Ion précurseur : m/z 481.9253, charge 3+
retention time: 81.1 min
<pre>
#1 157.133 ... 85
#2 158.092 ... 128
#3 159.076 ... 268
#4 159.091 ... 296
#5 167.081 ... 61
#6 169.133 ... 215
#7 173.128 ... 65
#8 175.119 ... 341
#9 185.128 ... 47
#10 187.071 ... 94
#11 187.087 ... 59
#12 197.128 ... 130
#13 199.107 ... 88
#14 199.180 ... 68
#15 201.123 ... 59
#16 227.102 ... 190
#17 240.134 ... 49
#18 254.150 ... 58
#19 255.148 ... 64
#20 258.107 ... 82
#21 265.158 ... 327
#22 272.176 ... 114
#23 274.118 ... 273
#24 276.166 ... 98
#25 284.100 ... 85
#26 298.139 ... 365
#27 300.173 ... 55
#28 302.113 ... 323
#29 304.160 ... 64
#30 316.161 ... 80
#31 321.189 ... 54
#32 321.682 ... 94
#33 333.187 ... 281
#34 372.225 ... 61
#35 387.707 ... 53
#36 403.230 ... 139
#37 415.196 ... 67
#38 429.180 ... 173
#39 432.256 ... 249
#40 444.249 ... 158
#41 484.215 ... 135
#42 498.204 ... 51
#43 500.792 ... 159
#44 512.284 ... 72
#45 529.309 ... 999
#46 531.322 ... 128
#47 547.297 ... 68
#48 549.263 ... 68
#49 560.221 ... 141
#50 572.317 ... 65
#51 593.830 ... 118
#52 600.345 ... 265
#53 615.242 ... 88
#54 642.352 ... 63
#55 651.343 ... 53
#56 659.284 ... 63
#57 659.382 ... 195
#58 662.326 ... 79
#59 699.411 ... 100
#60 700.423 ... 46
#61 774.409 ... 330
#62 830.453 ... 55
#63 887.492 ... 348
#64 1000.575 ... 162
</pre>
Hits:
1. AADWLLDQKVER - 0.99
PTMs: none
Chemical formula: C64H102N18O20
Calculated mass: 1442.7518 Da
Precursor error: +1.6 ppm
Matched intensity: 32%
From protein: 3-dehydroquinate synthase (aroB, Q5LSX9)
Protein positions: 86-97
Organism: Ruegeria pomeroyi
Observed mass: 1442.754 Da
Stretches of unproven order: none
Explained peaks:
<pre>
#1 157.133 ... 85 (n/a)
#2 158.092 ... 128 (y1-NH3)
#3 159.076 ... 268 (n/a)
#4 159.091 ... 296 (immonium W)
#5 167.081 ... 61 (n/a)
#6 169.133 ... 215 (n/a)
#7 173.128 ... 65 (n/a)
#8 175.119 ... 341 (y1)
#9 185.128 ... 47 (n/a)
#10 187.071 ... 94 (n/a)
#11 187.087 ... 59 (n/a)
#12 197.128 ... 130 (n/a)
#13 199.107 ... 88 (n/a)
#14 199.180 ... 68 (n/a)
#15 201.123 ... 59 (n/a)
#16 227.102 ... 190 (n/a)
#17 240.134 ... 49 (n/a)
#18 254.150 ... 58 (n/a)
#19 255.148 ... 64 (n/a)
#20 258.107 ... 82 (b3)
#21 265.158 ... 327 (n/a)
#22 272.176 ... 114 (n/a)
#23 274.118 ... 273 (n/a)
#24 276.166 ... 98 (n/a)
#25 284.100 ... 85 (n/a)
#26 298.139 ... 365 (n/a)
#27 300.173 ... 55 (n/a)
#28 302.113 ... 323 (n/a)
#29 304.160 ... 64 (y2)
#30 316.161 ... 80 (n/a)
#31 321.189 ... 54 (y5-H2O(2+))
#32 321.682 ... 94 (y5-NH3(2+))
#33 333.187 ... 281 (n/a)
#34 372.225 ... 61 (n/a)
#35 387.707 ... 53 (y6(2+))
#36 403.230 ... 139 (y3)
#37 415.196 ... 67 (internal-DWL)
#38 429.180 ... 173 (n/a)
#39 432.256 ... 249 (n/a)
#40 444.249 ... 158 (y7(2+))
#41 484.215 ... 135 (n/a)
#42 498.204 ... 51 (n/a)
#43 500.792 ... 159 (y8(2+))
#44 512.284 ... 72 (n/a)
#45 529.309 ... 999 (n/a)
#46 531.322 ... 128 (y4)
#47 547.297 ... 68 (n/a)
#48 549.263 ... 68 (n/a)
#49 560.221 ... 141 (n/a)
#50 572.317 ... 65 (n/a)
#51 593.830 ... 118 (y9(2+))
#52 600.345 ... 265 (n/a)
#53 615.242 ... 88 (n/a)
#54 642.352 ... 63 (y5-NH3)
#55 651.343 ... 53 (y10(2+))
#56 659.284 ... 63 (n/a)
#57 659.382 ... 195 (y5)
#58 662.326 ... 79 (n/a)
#59 699.411 ... 100 (n/a)
#60 700.423 ... 46 (n/a)
#61 774.409 ... 330 (y6)
#62 830.453 ... 55 (n/a)
#63 887.492 ... 348 (y7)
#64 1000.575 ... 162 (y8)
</pre>
Likely co-fragmented peptide: DAPEAMMVAPVTGR (3+, m/z 482.24): 187.071 is b2, 333.187 is y3, 432.256 is y4, 529.309 is y5, 600.345 is y6, 615.242 is b6, 699.411 is y7, 830.453 is y8

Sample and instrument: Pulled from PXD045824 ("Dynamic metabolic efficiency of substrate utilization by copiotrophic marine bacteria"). The study's record names Alteromonas macleodii and Ruegeria pomeroyi DSS-3. The sample: strain: DSS-3; material: cells; medium: acetate. Digestion was done with trypsin. The mass spectrometer was Orbitrap Fusion.